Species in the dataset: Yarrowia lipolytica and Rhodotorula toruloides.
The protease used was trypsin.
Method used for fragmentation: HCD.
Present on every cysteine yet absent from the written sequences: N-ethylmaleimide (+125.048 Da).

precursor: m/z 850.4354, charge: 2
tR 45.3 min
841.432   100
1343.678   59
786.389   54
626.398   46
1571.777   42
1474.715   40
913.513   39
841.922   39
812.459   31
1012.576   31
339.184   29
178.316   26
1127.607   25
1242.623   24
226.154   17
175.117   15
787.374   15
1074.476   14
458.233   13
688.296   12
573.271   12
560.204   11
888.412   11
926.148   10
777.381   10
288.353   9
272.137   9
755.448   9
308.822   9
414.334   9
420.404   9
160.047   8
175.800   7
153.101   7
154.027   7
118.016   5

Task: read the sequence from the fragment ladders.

Since the precursor at m/z 850.4354 has charge 2+, its neutral mass is 1698.856 Da.

Here is the y series, read from the C-terminus and starting from water plus a proton (19.018):
y1 175.117: +156.099 = R
y? 626.398: +451.281 = an open gap
y? 755.448: +129.050 = E
y? 812.459: +57.011 = G
y? 913.513: +101.054 = T
y? 1012.576: +99.063 = V
y? 1127.607: +115.031 = D
y? 1242.623: +115.016 = D
y? 1343.678: +101.055 = T
y? 1474.715: +131.037 = M
y? 1571.777: +97.062 = P
End of the y ladder to MH+: 128.09 = K

Beginning at a proton (1.007), read the b ions from the N-terminus:
b2 226.154: +225.147 = a gap that could be K + P
b? 573.271: +347.117 = an open gap
b? 688.296: +115.025 = D
b? 787.374: +99.078 = V
b? 888.412: +101.038 = T
b? 1074.476: +186.064 = a gap that could be W, or A + D, or E + G

Reading, N- to C-terminus: KPMTDDVTGE[451.281 Da]R (unresolved stretches are given as masses).

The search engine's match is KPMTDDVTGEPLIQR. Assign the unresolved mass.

The gap of 451.281 is PLIQ, calculated 451.279.
The peptide's calculated mass is 1698.861 Da.

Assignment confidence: 0.99
Identified fragments: y1 (175.117), y5 (626.398), y6 (755.448), y7 (812.459), y8 (913.513), y9 (1012.576), y10 (1127.607), y11 (1242.623), y12 (1343.678), y13 (1474.715), y14 (1571.777), y14^2+ (786.389), b2 (226.154), b5 (573.271), b6 (688.296), b7 (787.374), b8 (888.412), b10 (1074.476), y14-H2O^2+ (777.381), b3-H2O (339.184), p-H2O^2+ (841.432), p-NH3^2+ (841.922), int. PMTDD (560.204)